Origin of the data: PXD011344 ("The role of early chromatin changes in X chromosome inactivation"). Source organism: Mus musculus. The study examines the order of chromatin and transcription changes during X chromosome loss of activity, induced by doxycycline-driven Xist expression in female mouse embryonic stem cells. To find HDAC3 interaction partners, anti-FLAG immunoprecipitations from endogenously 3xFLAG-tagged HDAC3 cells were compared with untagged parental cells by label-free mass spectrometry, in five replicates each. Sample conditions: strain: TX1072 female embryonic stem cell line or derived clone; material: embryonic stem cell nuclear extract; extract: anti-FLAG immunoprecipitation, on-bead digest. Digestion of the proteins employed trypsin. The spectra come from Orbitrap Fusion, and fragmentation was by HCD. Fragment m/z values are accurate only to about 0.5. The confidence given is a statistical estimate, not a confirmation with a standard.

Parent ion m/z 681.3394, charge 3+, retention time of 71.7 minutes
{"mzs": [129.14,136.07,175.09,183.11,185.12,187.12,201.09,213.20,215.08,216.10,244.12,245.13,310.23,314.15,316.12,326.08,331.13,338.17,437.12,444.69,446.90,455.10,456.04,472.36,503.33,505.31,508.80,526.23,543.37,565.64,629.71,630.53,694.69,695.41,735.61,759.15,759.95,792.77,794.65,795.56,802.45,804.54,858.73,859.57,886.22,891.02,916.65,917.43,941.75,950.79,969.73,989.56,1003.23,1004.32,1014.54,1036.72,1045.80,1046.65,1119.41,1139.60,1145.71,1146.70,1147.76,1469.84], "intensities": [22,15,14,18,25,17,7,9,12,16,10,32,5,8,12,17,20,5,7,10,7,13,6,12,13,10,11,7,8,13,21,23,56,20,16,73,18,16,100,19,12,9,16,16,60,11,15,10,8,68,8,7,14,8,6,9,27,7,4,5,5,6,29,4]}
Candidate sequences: {"(-17.03)-QVDEAEEEIERLDSLRK": "99%"}
Chemical formula: C85H140N24O34
Intensity explained: 35%
Backbone bonds with an ion: 9 of 16
Organism: Mus musculus
Measured neutral mass: 2040.996 Da
Explained peaks: 129.14 y1-H2O, 183.11 a2, 326.08 b3, 437.12 b4-H2O, 455.10 b4, 503.33 y4, 508.80 y8++, 526.23 b5, 565.64 y9++, 629.71 y10++, 694.69 y11++, 759.15 y12++, 794.65 y13++, 916.65 y15++